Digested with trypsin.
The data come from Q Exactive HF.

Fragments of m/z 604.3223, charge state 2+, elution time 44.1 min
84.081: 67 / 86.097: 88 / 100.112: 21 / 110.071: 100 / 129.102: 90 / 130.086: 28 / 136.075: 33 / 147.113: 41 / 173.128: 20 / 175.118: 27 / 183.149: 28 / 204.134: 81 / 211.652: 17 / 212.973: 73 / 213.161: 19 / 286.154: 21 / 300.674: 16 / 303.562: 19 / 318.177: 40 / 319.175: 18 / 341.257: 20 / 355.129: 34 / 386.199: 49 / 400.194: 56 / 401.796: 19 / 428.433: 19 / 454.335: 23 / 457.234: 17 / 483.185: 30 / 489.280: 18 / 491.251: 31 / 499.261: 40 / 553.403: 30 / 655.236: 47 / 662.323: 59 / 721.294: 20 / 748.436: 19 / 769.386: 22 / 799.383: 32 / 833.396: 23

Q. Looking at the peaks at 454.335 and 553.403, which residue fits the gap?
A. The separation is 99.068, consistent with valine (V) at residue mass 99.068.

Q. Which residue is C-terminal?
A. Lysine [K].

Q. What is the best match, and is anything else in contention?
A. KLVIVGDGAC[Trioxidation]GK 0.90

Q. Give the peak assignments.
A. 147.113 = y1, 204.134 = y2, 355.129 = y3, 483.185 = y5, 655.236 = y7, 341.257 = b3, 454.335 = b4, 553.403 = b5, 129.102 = y1-H2O, 130.086 = y1-NH3, 84.081 = immonium K-NH3, 86.097 = immonium L/I

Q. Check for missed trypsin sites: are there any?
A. n = 1; after K1.